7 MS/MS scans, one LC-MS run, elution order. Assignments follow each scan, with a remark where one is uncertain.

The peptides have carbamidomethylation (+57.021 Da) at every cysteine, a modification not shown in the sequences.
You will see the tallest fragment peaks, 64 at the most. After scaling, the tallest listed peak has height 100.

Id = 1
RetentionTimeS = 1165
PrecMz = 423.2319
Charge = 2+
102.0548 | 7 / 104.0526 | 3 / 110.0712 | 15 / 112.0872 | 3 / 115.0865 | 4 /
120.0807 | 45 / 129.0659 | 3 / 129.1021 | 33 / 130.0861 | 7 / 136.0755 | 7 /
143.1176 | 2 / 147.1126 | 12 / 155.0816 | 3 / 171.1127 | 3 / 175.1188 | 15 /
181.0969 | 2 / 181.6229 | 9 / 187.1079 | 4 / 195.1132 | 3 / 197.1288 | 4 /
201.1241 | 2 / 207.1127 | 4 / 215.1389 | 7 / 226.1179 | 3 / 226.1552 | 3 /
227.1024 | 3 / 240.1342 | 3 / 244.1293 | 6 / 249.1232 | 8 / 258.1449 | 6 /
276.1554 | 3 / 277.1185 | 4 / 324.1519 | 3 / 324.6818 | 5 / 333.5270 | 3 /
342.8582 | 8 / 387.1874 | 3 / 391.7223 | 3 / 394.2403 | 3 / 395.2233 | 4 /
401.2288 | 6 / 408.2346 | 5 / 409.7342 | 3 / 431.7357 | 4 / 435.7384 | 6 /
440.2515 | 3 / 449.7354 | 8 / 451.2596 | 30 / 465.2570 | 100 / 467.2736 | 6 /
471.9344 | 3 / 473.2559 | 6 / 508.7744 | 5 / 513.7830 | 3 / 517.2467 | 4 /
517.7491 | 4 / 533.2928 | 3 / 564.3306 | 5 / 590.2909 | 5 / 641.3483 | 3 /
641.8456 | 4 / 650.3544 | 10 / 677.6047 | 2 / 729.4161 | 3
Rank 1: not identified

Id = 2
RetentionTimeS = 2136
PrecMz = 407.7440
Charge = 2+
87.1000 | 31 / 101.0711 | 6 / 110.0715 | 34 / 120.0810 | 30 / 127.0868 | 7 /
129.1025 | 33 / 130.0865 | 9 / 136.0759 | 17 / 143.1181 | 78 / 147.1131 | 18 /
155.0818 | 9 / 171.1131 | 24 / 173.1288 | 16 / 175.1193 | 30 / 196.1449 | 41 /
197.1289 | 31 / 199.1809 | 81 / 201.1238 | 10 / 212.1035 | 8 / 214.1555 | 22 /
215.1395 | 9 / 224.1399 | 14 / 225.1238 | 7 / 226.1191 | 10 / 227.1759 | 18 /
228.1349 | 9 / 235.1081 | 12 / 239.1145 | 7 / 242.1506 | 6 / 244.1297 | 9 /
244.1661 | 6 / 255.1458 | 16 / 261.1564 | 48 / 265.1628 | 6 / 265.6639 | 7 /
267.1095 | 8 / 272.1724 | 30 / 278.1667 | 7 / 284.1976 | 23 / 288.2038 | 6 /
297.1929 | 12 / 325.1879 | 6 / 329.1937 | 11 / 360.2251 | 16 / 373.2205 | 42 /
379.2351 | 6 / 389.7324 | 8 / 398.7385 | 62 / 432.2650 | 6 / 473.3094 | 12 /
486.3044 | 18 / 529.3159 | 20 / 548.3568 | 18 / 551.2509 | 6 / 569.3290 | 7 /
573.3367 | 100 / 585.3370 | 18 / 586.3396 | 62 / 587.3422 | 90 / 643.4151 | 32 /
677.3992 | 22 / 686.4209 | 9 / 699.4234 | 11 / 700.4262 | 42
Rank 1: QLSLTPR - high, 90%
Mods: none
Elemental formula: C35H63N11O11
Calculated monoisotopic mass: 813.4709 Da
Bond coverage: 6 of 6
Peak annotations:
a1 101.0711
y1 175.1193
a2 214.1555
b2-H2O 224.1399
b2-NH3 225.1238
b2 242.1506
y2-NH3 255.1458
y2 272.1724
y5-H2O^2 278.1667
y3 373.2205
precursor-H2O^2 398.7385
y4 486.3044
y5 573.3367
y6 686.4209

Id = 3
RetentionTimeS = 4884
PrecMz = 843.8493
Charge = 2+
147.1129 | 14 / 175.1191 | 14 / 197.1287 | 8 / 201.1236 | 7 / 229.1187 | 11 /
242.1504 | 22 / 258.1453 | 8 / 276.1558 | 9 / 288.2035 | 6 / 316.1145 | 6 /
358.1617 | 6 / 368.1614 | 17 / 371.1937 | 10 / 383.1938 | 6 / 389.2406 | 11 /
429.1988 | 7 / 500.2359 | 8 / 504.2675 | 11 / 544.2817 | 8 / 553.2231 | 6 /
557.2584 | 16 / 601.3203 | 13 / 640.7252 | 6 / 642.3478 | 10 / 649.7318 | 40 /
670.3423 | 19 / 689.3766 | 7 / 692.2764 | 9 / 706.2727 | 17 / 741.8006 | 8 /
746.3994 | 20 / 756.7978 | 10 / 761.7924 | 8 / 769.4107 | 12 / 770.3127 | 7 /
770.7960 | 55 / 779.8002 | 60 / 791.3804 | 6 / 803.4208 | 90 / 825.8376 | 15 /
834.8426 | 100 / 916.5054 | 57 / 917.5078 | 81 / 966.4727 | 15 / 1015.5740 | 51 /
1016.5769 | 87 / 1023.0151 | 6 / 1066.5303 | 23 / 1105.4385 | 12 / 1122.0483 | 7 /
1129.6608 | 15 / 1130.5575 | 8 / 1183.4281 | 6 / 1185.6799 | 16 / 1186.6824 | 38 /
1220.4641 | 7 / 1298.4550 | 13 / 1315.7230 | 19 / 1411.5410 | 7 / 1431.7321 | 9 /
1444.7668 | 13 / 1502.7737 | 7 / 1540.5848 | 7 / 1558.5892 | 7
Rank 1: unassigned

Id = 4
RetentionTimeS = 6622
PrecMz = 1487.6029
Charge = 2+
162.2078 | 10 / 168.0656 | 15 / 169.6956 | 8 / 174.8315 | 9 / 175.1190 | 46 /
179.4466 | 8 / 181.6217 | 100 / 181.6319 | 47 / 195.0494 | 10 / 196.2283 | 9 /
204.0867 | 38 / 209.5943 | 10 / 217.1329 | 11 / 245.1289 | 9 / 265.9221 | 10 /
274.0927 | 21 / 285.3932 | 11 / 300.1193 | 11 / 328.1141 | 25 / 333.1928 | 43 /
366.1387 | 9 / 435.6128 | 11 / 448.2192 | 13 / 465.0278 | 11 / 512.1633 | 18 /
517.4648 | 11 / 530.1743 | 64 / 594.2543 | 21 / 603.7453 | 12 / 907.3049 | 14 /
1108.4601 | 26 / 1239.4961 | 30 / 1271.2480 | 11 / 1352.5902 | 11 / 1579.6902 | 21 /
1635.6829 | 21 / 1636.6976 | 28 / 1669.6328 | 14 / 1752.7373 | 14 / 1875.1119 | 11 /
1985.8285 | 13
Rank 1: DPDINPCLSESDASTRCMDENNYDR - low, 60%
Peak annotations:
y1 175.1190
a3 300.1193
b3 328.1141

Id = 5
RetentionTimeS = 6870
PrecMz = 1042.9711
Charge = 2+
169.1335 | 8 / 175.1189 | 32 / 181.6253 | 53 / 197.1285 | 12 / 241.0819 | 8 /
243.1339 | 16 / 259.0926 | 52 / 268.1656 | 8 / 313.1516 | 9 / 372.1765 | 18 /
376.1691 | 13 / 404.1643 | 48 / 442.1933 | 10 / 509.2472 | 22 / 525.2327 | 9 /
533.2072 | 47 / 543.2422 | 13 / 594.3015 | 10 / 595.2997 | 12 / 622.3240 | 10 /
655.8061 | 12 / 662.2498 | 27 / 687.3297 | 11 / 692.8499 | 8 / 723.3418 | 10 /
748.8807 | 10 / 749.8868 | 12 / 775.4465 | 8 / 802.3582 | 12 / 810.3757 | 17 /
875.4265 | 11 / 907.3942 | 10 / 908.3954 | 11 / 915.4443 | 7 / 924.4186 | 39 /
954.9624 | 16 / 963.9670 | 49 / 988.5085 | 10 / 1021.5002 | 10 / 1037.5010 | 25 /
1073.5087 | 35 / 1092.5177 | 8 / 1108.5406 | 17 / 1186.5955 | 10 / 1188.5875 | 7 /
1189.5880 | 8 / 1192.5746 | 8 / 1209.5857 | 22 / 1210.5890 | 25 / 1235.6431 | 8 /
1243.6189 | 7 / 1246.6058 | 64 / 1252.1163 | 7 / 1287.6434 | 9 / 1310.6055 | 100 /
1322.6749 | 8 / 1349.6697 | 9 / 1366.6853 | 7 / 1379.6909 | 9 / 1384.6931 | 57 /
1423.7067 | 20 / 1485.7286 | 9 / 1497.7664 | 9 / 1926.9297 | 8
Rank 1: none found
Part of the spectrum fits: AALPSHVVTMLDNFPTNLHPMSQLSAAITALNSESNFAR/4 at m/z 1042.28, with y1 175.1189, y5 594.3015, y6 723.3418, b8 775.4465, y7 810.3757, y8 924.4186, y9 1037.5010, y10 1108.5406, y11 1209.5857, b12 1235.6431, y12 1322.6749

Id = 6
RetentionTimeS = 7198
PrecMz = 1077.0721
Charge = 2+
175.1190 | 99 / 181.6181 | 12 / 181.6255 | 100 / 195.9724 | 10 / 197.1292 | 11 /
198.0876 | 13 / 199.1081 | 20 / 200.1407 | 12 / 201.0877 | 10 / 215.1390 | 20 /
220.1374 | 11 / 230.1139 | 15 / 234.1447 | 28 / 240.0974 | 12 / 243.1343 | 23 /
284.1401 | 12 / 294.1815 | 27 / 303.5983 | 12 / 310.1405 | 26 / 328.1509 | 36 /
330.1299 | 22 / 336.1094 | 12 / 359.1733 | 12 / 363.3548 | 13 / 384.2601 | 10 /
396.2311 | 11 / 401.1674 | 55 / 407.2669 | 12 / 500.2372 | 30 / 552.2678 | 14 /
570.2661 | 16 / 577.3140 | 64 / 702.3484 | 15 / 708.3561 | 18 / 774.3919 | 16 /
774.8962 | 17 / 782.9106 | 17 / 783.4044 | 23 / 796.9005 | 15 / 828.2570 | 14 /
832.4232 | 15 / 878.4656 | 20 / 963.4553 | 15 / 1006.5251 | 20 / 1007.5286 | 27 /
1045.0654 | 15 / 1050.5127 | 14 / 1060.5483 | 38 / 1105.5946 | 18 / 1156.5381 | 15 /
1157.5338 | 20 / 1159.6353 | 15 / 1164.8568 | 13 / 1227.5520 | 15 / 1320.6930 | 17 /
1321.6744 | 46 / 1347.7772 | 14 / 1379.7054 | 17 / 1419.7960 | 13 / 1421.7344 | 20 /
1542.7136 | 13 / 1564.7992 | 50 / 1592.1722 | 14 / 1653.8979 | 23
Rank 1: unknown

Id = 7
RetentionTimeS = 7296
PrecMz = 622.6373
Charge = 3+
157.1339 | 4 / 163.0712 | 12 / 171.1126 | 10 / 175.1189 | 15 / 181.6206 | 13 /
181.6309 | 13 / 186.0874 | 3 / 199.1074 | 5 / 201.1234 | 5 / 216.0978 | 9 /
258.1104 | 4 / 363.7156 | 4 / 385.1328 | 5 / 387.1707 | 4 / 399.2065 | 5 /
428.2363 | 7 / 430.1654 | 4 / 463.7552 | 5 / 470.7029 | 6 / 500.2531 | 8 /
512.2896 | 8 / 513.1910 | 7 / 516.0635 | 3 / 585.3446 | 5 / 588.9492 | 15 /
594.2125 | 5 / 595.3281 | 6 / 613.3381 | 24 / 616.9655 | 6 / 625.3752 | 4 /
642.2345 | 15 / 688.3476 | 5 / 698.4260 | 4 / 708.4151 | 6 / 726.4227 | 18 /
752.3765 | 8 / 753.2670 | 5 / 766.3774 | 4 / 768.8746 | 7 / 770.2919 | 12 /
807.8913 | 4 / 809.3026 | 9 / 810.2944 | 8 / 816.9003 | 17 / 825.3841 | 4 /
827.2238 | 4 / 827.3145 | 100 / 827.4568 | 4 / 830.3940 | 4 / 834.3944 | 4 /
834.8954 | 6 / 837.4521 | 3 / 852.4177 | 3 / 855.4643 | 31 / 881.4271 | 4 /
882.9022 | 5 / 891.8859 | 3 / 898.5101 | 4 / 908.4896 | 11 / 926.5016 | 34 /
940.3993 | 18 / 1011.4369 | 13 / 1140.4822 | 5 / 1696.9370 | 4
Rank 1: LWSPETVIDVDDAYSR - very low, 35%
Peak annotations:
y1 175.1189
y8^2 470.7029
precursor-NH3^3 616.9655
b8-H2O 908.4896
b8 926.5016
y8 940.3993

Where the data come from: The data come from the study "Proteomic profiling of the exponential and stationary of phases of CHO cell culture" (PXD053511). Species: Cricetulus griseus. Conditions of this sample: strain: CHO-K1GS (non-antibody producing); material: cell pellet; medium: CD FortiCHO with 4 mM L-glutamine; treatment: cycloheximide before harvest; dose: 100 µg/ml for 5 min; time: 96 h (exponential phase). Enzymatic digestion was performed using trypsin. Run on Orbitrap Eclipse, fragmented with HCD.